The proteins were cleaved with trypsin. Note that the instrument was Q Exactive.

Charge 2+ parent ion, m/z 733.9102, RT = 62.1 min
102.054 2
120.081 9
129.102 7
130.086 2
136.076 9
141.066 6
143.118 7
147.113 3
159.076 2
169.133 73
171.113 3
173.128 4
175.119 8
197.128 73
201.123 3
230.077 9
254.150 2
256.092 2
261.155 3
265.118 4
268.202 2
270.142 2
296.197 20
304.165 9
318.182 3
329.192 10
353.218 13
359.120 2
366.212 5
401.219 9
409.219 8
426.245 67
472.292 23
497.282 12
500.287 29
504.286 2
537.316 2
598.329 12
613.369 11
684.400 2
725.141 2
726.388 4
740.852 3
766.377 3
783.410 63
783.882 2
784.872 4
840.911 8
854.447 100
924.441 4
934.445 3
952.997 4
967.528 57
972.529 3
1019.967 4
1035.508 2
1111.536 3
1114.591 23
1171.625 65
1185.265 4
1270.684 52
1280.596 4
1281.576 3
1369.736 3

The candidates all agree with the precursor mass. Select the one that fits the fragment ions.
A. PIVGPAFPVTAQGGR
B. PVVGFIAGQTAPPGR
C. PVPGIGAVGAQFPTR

Which one? B, PVVGFIAGQTAPPGR.

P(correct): 0.99
Fragment assignments:
120.081  F immonium
169.133  a(2)
175.119  y(1)
197.128  b(2)
268.202  a(3)
270.142  internal TAP
296.197  b(3)
304.165  internal VGF
318.182  internal GFI
329.192  y(3)
353.218  b(4)
409.219  y(4)-NH3
426.245  y(4)
472.292  a(5)
497.282  y(5)
500.287  b(5)
598.329  y(6)
613.369  b(6)
684.400  b(7)
726.388  y(7)
766.377  y(8)-NH3
783.410  y(8)
854.447  y(9)
967.528  y(10)
1114.591  y(11)
1171.625  y(12)
1270.684  y(13)